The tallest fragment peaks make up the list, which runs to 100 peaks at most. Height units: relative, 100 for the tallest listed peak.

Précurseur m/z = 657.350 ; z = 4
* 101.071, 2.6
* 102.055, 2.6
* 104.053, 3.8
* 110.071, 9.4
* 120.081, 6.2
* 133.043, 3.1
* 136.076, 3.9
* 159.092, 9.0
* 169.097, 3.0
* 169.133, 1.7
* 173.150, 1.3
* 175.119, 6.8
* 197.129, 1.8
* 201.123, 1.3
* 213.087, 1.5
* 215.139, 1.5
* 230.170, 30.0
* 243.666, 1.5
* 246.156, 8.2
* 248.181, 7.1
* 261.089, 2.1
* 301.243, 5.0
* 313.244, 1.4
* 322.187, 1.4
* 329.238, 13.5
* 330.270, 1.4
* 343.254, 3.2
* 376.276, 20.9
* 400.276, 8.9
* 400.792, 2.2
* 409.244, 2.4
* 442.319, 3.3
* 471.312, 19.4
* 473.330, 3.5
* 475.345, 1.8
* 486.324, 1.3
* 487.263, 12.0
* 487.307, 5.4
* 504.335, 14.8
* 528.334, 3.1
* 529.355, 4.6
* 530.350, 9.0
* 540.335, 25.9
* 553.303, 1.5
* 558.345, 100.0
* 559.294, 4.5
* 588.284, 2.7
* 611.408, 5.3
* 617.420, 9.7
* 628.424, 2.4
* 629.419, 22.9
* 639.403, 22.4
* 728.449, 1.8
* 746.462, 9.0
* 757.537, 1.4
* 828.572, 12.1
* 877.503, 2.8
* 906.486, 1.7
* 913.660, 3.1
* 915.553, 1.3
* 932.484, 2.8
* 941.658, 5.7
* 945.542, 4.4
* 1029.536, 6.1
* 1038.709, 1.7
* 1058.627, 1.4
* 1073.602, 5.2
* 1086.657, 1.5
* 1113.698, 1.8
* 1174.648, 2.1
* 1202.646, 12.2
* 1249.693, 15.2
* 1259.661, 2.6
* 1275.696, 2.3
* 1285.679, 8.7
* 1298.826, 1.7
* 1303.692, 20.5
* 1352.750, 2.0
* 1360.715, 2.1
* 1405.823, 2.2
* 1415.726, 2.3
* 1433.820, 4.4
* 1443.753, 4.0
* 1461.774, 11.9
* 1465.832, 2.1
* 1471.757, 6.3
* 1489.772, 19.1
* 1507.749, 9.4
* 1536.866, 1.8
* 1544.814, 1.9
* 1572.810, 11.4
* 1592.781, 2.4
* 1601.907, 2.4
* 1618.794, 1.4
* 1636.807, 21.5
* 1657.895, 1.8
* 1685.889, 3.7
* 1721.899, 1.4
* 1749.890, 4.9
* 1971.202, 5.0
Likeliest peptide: [TMT6plex]-ENDK[TMT6plex]QETWM[Oxidation]LMELQK[TMT6plex] 0.99
PTMs: a TMT 6/10/11-plex tag on the N-terminus, a TMT 6/10/11-plex tag on K4, oxidation on M9 and a TMT 6/10/11-plex tag on K15
Theoretical neutral mass: 2625.3751 Da
Intensity explained: 38%
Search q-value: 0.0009
Protein match: Desmoplakin (DSP, P15924)
Location: 660-674
Residues whose order the peaks leave open: E1-D3
What each peak is:
- 230.170: whole tag
- 1636.807: b(9)
- 376.276: y(1)
- 1303.692: b(7)
- 1489.772: b(8)
- 504.335: y(2)
- 1202.646: b(6)
- 487.263: internal LMEL
- 1461.774: a(8)
- 1572.810: b(9)-CH4SO
- 617.420: y(3)
- 746.462: y(4)
- 159.092: imm. W
- 1285.679: b(7)-H2O
- 1471.757: b(8)-H2O
- 487.307: y(2)-NH3
- 1073.602: b(5)
- 1749.890: b(10)
- 945.542: b(4)
- 104.053: imm. M
- 1685.889: b(10)-CH4SO
- 877.503: y(5)
- 588.284: b(3)
- 101.071: imm. Q
- 102.055: imm. E
- 1275.696: a(7)
- 1174.648: a(6)
- 728.449: y(4)-H2O
- 1721.899: a(10)
- 1618.794: b(9)-H2O
- 486.324: y(2)-H2O

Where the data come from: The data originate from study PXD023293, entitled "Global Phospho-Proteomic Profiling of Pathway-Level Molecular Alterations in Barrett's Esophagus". Organism(s): Homo sapiens. Sample details: material: esophageal biopsy; multiplexed: Barrett's esophagus, paired adjacent normal and non-Barrett's control biopsies. Protease for the digest: trypsin. Recorded on Q Exactive HF-X. Fragments with a clear isotope pattern were recalculated as singly charged ions.